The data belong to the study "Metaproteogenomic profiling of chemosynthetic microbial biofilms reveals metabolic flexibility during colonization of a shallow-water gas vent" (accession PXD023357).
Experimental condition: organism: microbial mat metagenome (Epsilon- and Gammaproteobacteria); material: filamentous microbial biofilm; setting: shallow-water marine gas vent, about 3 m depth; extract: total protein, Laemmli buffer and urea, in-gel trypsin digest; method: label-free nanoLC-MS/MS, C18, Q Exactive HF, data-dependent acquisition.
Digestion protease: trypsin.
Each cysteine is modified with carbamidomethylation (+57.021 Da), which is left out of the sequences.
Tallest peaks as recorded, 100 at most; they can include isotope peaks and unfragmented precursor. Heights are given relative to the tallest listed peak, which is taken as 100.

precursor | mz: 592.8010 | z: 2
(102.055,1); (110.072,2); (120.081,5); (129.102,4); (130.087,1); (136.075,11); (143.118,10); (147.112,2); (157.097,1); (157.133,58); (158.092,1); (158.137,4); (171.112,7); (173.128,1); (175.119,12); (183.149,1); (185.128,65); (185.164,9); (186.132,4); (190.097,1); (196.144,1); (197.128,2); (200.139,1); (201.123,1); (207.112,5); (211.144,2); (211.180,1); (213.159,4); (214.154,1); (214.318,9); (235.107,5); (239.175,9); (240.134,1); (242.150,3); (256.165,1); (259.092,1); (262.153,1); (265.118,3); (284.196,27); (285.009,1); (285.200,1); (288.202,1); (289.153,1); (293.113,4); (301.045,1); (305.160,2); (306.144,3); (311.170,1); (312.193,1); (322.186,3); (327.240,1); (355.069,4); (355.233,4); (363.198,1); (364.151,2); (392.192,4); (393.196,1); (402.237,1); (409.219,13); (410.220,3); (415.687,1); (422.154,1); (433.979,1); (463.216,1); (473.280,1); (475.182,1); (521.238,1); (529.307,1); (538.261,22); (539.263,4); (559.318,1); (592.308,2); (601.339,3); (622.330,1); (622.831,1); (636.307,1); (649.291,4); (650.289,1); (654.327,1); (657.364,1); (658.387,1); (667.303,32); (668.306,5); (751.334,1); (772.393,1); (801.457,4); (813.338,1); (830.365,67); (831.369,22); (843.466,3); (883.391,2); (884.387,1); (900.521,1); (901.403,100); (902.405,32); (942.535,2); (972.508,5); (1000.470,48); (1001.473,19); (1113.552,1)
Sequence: ALVAYEESFR
Probability correct: 0.99
Formula: C54H81N13O17
Theoretical neutral mass: 1183.5873 Da
Bonds covered: 9 of 9
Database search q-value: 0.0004
Neutral mass: 1183.587 Da
Peak annotations: {"175.119": "y1", "322.186": "y2", "409.219": "y3", "538.261": "y4", "667.303": "y5", "830.365": "y6", "415.687": "y6++", "901.403": "y7", "1000.470": "y8", "1113.552": "y9", "185.128": "b2", "284.196": "b3", "355.233": "b4", "158.092": "y1-NH3", "305.160": "y2-NH3", "392.192": "y3-NH3", "521.238": "y4-NH3", "649.291": "y5-H2O", "813.338": "y6-NH3", "883.391": "y7-H2O", "157.133": "a2", "327.240": "a4", "143.118": "internal-VA-CO", "171.112": "internal-VA", "185.164": "internal-LV-CO", "207.112": "internal-AY-CO", "213.159": "internal-LV", "235.107": "internal-AY", "259.092": "internal-EE", "265.118": "internal-YE-CO", "293.113": "internal-YE", "364.151": "internal-AYE", "422.154": "internal-YEE", "463.216": "internal-VAYE", "102.055": "imm(E)", "120.081": "imm(F)", "136.075": "imm(Y)", "158.137": "a2 13C", "186.132": "b2 13C", "285.200": "b3 13C", "393.196": "y3-NH3 13C", "410.220": "y3 13C", "539.263": "y4 13C", "650.289": "y5-H2O 13C", "668.306": "y5 13C", "831.369": "y6 13C", "884.387": "y7-H2O 13C", "902.405": "y7 13C", "1001.473": "y8 13C"}